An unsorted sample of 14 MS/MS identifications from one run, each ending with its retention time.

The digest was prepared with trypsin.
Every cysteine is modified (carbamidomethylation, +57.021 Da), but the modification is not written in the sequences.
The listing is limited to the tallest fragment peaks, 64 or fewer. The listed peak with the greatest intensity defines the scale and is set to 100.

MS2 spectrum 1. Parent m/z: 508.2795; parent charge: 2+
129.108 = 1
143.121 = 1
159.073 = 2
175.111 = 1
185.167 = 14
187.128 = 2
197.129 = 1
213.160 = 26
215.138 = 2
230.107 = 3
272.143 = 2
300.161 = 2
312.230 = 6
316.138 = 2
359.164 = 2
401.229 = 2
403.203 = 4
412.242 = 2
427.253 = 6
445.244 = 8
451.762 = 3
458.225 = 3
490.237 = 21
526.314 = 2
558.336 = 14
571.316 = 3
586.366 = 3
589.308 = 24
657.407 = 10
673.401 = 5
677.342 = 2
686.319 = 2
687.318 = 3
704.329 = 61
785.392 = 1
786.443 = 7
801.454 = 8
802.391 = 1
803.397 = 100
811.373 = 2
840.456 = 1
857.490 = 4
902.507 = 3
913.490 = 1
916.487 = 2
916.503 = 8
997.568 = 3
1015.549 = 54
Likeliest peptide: VLVDVSNNR
P(correct): 99%
Explained peaks: {"185.167": "a2", "213.160": "b2", "312.230": "b3", "403.203": "y3", "427.253": "b4", "490.237": "y4", "526.314": "b5", "589.308": "y5", "686.319": "y6-H2O", "687.318": "y6-NH3", "704.329": "y6", "785.392": "y7-H2O", "803.397": "y7", "916.487": "y8", "1015.549": "parent"}
tR = 23.9 min

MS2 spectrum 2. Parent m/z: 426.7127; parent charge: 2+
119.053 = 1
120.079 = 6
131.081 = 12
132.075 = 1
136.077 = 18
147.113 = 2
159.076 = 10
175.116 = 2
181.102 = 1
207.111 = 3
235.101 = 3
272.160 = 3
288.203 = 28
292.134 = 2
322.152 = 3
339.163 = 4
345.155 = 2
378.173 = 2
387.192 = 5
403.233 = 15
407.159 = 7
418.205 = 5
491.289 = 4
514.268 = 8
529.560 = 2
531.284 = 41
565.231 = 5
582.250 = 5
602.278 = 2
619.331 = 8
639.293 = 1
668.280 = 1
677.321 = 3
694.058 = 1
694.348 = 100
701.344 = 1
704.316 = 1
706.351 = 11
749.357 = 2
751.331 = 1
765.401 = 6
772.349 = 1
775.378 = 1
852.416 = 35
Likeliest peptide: SAYQDIR
P(correct): 99%
Explained peaks: {"131.081": "a2", "136.077": "imm Y", "159.076": "b2", "175.116": "y1", "288.203": "y2", "339.163": "y5-NH3++", "403.233": "y3", "407.159": "internal YQD", "418.205": "parent-NH3++", "514.268": "y4-NH3", "531.284": "y4", "565.231": "b5", "677.321": "y5-NH3", "694.348": "y5", "765.401": "y6", "852.416": "parent"}
tR = 17.8 min

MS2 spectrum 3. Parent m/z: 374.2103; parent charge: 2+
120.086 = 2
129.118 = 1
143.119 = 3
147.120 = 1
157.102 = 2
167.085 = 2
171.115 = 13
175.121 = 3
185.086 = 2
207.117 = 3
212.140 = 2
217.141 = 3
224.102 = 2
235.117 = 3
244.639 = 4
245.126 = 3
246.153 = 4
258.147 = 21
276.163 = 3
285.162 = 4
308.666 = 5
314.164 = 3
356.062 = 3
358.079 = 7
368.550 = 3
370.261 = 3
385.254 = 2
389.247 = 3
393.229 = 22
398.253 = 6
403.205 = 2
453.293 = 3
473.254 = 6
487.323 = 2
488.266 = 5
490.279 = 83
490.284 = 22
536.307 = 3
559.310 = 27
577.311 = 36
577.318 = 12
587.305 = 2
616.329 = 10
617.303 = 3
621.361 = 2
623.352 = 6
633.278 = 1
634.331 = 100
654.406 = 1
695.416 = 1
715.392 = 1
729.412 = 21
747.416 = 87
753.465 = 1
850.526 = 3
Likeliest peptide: LGSPFAR
P(correct): 99%
Explained peaks: {"143.119": "a2", "171.115": "b2", "175.121": "y1", "246.153": "y2", "258.147": "b3", "308.666": "y6-H2O++", "393.229": "y3", "473.254": "y4-NH3", "490.279": "y4", "559.310": "y5-H2O", "577.311": "y5", "616.329": "y6-H2O", "617.303": "y6-NH3", "634.331": "y6", "747.416": "parent"}
tR = 26.1 min

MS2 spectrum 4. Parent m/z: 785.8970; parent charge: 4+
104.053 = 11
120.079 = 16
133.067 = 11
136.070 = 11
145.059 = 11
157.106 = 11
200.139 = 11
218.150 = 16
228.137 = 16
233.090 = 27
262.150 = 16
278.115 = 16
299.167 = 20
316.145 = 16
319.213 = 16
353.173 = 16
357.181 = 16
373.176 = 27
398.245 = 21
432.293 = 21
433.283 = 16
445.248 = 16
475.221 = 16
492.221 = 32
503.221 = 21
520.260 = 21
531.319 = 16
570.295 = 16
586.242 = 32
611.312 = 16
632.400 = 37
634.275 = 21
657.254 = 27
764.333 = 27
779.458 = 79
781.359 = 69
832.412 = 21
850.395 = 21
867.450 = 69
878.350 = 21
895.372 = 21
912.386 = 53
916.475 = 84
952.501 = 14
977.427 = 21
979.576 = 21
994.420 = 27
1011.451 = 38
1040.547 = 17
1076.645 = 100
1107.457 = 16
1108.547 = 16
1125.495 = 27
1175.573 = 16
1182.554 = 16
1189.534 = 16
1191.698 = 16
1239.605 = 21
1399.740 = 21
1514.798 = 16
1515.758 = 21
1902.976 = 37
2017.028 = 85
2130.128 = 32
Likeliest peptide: YNLENFMVINAVAFDHADPSIFTVLTAK
P(correct): 99%
Explained peaks: {"104.053": "imm M", "120.079": "imm F", "200.139": "y2-H2O", "218.150": "y2", "278.115": "b2", "299.167": "internal INA", "492.221": "internal NFMV", "503.221": "b4-NH3", "611.312": "y17+++", "632.400": "y6", "634.275": "b5", "764.333": "b6-NH3", "779.458": "y7", "781.359": "b6", "895.372": "b7-NH3", "912.386": "b7", "916.475": "y17++", "979.576": "y9", "994.420": "b8-NH3", "1011.451": "b8", "1076.645": "y10", "1399.740": "y13", "1514.798": "y14", "1902.976": "y18", "2017.028": "y19", "2130.128": "y20"}
tR = 72.6 min

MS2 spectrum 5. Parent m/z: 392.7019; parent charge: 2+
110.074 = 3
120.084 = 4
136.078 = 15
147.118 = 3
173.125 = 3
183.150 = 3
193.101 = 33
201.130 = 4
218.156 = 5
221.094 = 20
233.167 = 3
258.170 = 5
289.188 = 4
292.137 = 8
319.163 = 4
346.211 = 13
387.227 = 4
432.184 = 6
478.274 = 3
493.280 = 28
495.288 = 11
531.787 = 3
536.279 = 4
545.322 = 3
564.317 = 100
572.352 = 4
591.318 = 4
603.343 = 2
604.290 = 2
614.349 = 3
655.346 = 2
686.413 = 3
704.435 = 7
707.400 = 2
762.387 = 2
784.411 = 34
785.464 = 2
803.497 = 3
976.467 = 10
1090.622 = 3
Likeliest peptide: GYAFGAAK
P(correct): 99%
Explained peaks: {"136.078": "imm Y", "193.101": "a2", "221.094": "b2", "289.188": "y3", "346.211": "y4", "493.280": "y5", "564.317": "y6"}
tR = 21.5 min

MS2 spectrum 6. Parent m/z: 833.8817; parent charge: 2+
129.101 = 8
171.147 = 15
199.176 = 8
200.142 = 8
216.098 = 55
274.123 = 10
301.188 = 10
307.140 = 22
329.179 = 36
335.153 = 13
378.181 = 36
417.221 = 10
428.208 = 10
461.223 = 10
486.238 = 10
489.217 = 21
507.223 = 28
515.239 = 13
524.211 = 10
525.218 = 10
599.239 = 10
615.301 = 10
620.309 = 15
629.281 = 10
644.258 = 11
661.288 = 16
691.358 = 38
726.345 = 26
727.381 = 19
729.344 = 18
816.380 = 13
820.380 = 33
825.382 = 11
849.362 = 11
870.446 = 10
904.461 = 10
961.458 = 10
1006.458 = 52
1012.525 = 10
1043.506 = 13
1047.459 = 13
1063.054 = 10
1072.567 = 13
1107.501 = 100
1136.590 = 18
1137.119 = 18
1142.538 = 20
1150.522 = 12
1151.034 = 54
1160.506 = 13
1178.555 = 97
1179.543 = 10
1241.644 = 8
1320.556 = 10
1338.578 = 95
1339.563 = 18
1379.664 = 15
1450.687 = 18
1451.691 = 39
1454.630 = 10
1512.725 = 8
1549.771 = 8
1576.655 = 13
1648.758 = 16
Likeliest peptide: TNLCATWEALEACK
P(correct): 99%
Explained peaks: {"129.101": "y1-H2O", "216.098": "b2", "274.123": "internal LC", "301.188": "a3", "307.140": "y2", "329.179": "b3", "378.181": "y3", "489.217": "b4", "507.223": "y4", "620.309": "y5", "661.288": "b6", "726.345": "y12++", "820.380": "y7", "825.382": "parent-NH3++", "1006.458": "y8", "1047.459": "b9", "1107.501": "y9", "1142.538": "b10-H2O", "1178.555": "y10", "1320.556": "y11-H2O", "1338.578": "y11", "1451.691": "y12"}
tR = 52.0 min

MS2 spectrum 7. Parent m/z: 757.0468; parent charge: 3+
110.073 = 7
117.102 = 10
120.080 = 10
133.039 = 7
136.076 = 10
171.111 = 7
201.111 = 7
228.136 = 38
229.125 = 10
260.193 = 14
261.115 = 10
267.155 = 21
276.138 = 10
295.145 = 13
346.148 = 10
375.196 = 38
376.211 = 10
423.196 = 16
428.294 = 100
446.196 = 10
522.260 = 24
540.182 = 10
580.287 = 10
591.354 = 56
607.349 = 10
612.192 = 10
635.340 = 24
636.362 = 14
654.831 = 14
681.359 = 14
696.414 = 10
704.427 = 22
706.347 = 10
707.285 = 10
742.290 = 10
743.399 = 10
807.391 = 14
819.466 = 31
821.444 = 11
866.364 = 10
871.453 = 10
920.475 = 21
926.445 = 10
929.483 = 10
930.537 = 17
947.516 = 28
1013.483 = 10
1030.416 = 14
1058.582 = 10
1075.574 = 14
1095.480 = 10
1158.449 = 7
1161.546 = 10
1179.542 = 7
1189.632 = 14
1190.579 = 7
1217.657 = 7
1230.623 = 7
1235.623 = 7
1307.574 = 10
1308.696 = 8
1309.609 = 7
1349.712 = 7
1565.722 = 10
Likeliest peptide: VQFFIGDLCNQQDLYPALK
P(correct): 99%
Explained peaks: {"120.080": "imm F", "136.076": "imm Y", "171.111": "internal IG", "228.136": "b2", "260.193": "y2", "295.145": "internal FF", "375.196": "b3", "428.294": "y4", "591.354": "y5", "704.427": "y6", "807.391": "b7", "819.466": "y7", "920.475": "b8", "947.516": "y8", "1075.574": "y9", "1189.632": "y10", "1565.722": "b13"}
tR = 66.2 min

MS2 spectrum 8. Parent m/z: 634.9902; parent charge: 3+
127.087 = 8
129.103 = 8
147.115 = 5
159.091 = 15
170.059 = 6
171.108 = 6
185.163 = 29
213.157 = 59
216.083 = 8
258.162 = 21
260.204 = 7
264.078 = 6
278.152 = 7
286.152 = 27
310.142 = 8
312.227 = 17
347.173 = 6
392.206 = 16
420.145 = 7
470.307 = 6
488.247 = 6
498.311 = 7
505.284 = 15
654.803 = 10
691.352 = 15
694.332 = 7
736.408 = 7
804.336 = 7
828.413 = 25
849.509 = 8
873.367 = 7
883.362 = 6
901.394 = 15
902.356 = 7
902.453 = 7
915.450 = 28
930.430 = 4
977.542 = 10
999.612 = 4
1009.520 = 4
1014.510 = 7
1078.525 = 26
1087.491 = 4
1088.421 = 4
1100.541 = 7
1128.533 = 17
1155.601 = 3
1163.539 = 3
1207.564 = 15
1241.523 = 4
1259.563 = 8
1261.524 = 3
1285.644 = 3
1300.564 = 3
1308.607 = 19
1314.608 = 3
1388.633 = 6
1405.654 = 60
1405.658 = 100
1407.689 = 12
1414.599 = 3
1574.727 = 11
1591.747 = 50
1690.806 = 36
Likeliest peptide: VLVWPTEYSHWINMK
P(correct): 99%
Explained peaks: {"129.103": "y1-H2O", "147.115": "y1", "159.091": "imm W", "185.163": "a2", "213.157": "b2", "278.152": "y2", "312.227": "b3", "488.247": "y4-NH3", "498.311": "b4", "505.284": "y4", "654.803": "y10++", "691.352": "y5", "694.332": "y11-H2O++", "828.413": "y6", "902.453": "y14++", "915.450": "y7", "1078.525": "y8", "1207.564": "y9", "1308.607": "y10", "1388.633": "y11-NH3", "1405.658": "y11", "1574.727": "y12-NH3", "1591.747": "y12", "1690.806": "y13"}
tR = 58.4 min

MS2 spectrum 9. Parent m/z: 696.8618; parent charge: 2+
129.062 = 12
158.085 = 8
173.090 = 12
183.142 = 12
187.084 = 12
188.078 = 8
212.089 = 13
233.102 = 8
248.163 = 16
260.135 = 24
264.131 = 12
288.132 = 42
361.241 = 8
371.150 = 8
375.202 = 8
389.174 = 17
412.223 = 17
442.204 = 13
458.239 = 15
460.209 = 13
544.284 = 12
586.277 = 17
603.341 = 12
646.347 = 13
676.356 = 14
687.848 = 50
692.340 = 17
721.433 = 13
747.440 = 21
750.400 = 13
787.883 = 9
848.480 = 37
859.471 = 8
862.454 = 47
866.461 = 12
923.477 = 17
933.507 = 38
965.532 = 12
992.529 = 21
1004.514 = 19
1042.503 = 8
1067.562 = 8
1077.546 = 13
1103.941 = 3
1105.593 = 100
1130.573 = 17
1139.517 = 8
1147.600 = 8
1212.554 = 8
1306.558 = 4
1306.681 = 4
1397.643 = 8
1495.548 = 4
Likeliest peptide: TWTAADMAALITK
P(correct): 99%
Explained peaks: {"173.090": "internal TA", "248.163": "y2", "260.135": "a2", "288.132": "b2", "361.241": "y3", "442.204": "b4-H2O", "544.284": "y11-H2O++", "646.347": "y12++", "687.848": "parent-H2O++", "747.440": "y7", "862.454": "y8", "933.507": "y9", "1105.593": "y11"}
tR = 60.6 min

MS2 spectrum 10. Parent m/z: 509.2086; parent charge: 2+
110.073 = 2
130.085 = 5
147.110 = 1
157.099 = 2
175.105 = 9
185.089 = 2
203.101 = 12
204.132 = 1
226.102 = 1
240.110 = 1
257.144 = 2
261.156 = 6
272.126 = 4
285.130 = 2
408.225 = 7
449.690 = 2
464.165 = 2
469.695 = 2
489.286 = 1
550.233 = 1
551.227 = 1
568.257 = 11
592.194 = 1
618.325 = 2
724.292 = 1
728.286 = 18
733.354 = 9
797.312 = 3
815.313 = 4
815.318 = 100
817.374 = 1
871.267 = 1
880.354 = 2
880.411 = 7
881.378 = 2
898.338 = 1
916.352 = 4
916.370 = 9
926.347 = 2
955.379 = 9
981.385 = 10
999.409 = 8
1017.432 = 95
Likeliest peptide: TTSCCFGGK
P(correct): 99%
Explained peaks: {"130.085": "y1-NH3", "175.105": "a2", "185.089": "b2-H2O", "203.101": "b2", "204.132": "y2", "261.156": "y3", "272.126": "b3-H2O", "408.225": "y4", "551.227": "y5-NH3", "568.257": "y5", "592.194": "b5-H2O", "728.286": "y6", "797.312": "y7-H2O", "815.318": "y7", "916.370": "y8"}
tR = 14.3 min

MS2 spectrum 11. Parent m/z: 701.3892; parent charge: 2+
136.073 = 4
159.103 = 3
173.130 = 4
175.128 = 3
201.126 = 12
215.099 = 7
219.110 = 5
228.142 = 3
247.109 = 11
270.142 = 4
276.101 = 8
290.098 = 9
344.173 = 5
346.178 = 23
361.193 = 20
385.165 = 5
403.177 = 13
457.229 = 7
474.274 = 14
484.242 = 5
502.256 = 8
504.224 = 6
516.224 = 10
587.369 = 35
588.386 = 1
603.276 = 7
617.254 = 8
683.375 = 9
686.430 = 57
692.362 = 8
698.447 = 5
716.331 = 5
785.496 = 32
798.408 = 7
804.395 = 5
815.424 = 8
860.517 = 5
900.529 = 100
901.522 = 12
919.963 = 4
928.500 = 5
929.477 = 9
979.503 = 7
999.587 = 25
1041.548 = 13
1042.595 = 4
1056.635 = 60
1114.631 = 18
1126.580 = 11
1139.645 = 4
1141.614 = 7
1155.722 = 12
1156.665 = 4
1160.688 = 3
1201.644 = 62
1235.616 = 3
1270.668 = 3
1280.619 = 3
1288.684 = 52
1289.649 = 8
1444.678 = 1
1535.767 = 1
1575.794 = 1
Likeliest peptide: ISSDVDVVLLWR
P(correct): 99%
Explained peaks: {"173.130": "a2", "201.126": "b2", "270.142": "b3-H2O", "290.098": "internal SSD", "344.173": "y2-NH3", "361.193": "y2", "385.165": "b4-H2O", "403.177": "b4", "474.274": "y3", "484.242": "b5-H2O", "502.256": "b5", "587.369": "y4", "686.430": "y5", "785.496": "y6", "815.424": "b8", "900.529": "y7", "928.500": "b9", "999.587": "y8", "1114.631": "y9", "1201.644": "y10", "1270.668": "y11-H2O", "1288.684": "y11"}
tR = 61.9 min

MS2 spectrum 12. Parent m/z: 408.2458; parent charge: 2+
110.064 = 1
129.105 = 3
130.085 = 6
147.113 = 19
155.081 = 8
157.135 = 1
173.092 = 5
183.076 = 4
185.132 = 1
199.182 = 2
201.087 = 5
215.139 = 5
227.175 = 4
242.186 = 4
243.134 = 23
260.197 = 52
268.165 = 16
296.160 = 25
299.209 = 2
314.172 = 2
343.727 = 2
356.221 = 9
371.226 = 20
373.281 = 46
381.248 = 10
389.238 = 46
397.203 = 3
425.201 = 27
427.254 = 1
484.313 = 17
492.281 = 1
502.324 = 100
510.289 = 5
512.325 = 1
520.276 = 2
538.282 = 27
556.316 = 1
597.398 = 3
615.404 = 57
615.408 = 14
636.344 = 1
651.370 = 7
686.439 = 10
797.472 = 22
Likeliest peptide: EALLELK
P(correct): 85%
Alternatives: EALELLK (confidence 10%)
The evidence is split between these peptides.
Explained peaks (first sequence): {"130.085": "y1-NH3", "147.113": "y1", "173.092": "a2", "183.076": "b2-H2O", "199.182": "internal LL-CO", "201.087": "b2", "215.139": "internal LE-CO", "227.175": "internal LL", "242.186": "y2-H2O", "243.134": "internal LE", "260.197": "y2", "296.160": "b3-H2O", "314.172": "b3", "343.727": "y6++", "371.226": "y3-H2O", "389.238": "y3", "427.254": "b4", "484.313": "y4-H2O", "502.324": "y4", "538.282": "b5-H2O", "597.398": "y5-H2O", "615.408": "y5", "651.370": "b6-H2O", "686.439": "y6"}
tR = 35.6 min

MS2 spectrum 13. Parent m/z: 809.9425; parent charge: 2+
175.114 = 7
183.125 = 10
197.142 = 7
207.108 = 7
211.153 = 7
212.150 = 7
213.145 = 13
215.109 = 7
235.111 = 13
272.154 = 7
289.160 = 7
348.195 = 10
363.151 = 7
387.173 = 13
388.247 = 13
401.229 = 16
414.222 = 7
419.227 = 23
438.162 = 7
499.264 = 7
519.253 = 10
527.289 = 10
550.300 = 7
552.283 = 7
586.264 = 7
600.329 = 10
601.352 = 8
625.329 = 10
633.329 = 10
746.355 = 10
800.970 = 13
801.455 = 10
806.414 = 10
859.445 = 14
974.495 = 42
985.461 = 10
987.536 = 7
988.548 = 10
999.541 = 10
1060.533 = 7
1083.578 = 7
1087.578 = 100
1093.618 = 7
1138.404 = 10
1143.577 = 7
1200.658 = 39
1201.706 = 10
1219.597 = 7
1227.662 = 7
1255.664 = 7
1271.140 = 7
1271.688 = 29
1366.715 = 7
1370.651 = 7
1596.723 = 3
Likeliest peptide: SFIAILDNLLTENR
P(correct): 99%
Explained peaks: {"235.111": "b2", "289.160": "y2", "348.195": "b3", "419.227": "b4", "519.253": "y4", "974.495": "y8", "987.536": "b9", "1087.578": "y9", "1200.658": "y10", "1201.706": "b11", "1271.688": "y11"}
tR = 73.0 min

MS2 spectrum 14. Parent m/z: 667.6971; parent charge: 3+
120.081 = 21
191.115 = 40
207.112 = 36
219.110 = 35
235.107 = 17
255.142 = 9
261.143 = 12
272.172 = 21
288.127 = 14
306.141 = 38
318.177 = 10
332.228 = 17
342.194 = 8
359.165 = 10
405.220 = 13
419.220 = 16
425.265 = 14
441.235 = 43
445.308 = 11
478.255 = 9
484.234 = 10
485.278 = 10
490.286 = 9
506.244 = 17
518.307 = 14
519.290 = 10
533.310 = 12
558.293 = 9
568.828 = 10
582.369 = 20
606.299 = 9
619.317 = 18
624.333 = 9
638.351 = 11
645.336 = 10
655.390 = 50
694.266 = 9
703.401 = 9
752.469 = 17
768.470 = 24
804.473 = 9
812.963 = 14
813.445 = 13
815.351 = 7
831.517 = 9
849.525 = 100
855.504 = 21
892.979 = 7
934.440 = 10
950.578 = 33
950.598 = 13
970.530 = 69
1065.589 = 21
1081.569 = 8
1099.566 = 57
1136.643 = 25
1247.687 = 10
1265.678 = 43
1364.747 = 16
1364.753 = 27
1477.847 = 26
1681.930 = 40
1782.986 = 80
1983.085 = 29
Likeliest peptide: AFTGFIVEADTPGIHIGKK
P(correct): 99%
Explained peaks: {"120.081": "imm F", "191.115": "a2", "219.110": "b2", "332.228": "y3", "359.165": "b4-H2O", "425.265": "y8++", "445.308": "y4", "506.244": "b5-H2O", "518.307": "internal PGIHI", "533.310": "y10++", "568.828": "y11++", "582.369": "y5", "619.317": "b6-H2O", "624.333": "y12-H2O++", "752.469": "y7", "812.963": "y15++", "849.525": "y8", "950.578": "y9", "1065.589": "y10", "1136.643": "y11", "1247.687": "y12-H2O", "1265.678": "y12", "1364.753": "y13", "1477.847": "y14", "1681.930": "y16", "1782.986": "y17"}
tR = 45.7 min